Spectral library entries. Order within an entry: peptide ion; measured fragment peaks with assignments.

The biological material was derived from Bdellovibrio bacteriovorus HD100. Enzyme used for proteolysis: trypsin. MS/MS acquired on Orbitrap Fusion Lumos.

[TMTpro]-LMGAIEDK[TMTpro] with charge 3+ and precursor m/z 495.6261
215.138 | 3% IE-CO internal
226.163 | 4% y1(2+)
226.815 | 8%
226.831 | 3%
227.065 | 5%
230.170 | 5%
243.133 | 3% IE internal
275.172 | 2%
283.677 | 2% y2(2+)
303.683 | 3%
305.214 | 11% cleaved tag
339.194 | 1% y3-H2O(2+)
388.287 | 5%
390.303 | 7% a1
417.296 | 1%
418.297 | 24% b1
450.319 | 1%
451.319 | 41% y1
461.304 | 2%
521.343 | 1% a2
548.336 | 2% y2-H2O
549.338 | 13% b2
565.344 | 1%
566.345 | 44% y2
578.363 | 1% a3
605.357 | 2%
606.359 | 73% b3
649.401 | 28% a4
676.391 | 4%
677.395 | 100% b4
695.388 | 31% y3
705.385 | 1%
762.487 | 4% a5
790.478 | 9% b5
808.470 | 2% y4
Probability: 0.99

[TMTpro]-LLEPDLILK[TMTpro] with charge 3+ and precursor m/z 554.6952
209.093 | 2%
213.087 | 28% PD internal
226.824 | 19%
227.175 | 2% LI internal
230.170 | 4%
280.165 | 3%
282.706 | 3% y2(2+)
298.176 | 3%
305.214 | 8% cleaved tag
324.119 | 2%
326.170 | 9% PDL internal
358.069 | 3%
388.289 | 3%
390.302 | 5% a1
393.250 | 3%
406.264 | 3%
411.262 | 1%
417.300 | 1%
418.298 | 32% b1
450.318 | 3%
451.320 | 83% y1
461.304 | 1%
503.387 | 3% a2
505.334 | 4%
506.334 | 4%
531.383 | 33% b2
563.401 | 2%
564.404 | 100% y2
632.430 | 7% a3
659.420 | 2%
660.425 | 86% b3
677.487 | 15% y3
735.424 | 2%
745.301 | 2%
791.572 | 2%
854.497 | 3% b5-H2O
872.504 | 86% b5
957.595 | 4% a6
985.588 | 28% b6
1024.878 | 1%
Probability: 0.99